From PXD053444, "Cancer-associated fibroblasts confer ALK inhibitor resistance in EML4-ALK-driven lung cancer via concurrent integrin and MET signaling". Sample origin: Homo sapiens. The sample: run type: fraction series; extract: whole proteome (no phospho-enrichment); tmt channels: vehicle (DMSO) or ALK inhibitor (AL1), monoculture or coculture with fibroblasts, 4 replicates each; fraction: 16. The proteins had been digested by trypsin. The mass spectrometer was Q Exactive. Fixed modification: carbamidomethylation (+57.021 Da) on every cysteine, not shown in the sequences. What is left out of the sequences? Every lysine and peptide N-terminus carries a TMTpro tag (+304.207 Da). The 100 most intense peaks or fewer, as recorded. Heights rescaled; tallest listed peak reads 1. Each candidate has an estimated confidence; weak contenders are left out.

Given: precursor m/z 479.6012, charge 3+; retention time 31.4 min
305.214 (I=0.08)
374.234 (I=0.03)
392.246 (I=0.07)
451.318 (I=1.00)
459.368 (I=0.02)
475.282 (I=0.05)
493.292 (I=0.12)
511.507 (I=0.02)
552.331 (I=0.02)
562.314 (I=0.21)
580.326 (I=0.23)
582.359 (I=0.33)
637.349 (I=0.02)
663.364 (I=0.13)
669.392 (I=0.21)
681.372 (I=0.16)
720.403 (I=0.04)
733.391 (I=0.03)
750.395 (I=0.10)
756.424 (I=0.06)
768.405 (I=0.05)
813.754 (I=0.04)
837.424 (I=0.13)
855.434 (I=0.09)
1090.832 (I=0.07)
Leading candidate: STSTSSMK
Estimated probability: 99%
Formula: C47[13C]14H107N11[15N]4O21S
Error: -1.4 ppm
Cleavages seen: 7 of 7
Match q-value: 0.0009
Organism: Homo sapiens
Order not shown by the fragments: none
Interpreted peaks: 305.214 (whole tag), 392.246 (b1), 451.318 (y1), 475.282 (b2-18), 493.292 (b2), 552.331 (a3), 562.314 (b3-18), 580.326 (b3), 582.359 (y2), 663.364 (b4-18), 669.392 (y3), 681.372 (b4), 750.395 (b5-18), 756.424 (y4), 768.405 (b5), 837.424 (b6-18), 855.434 (b6)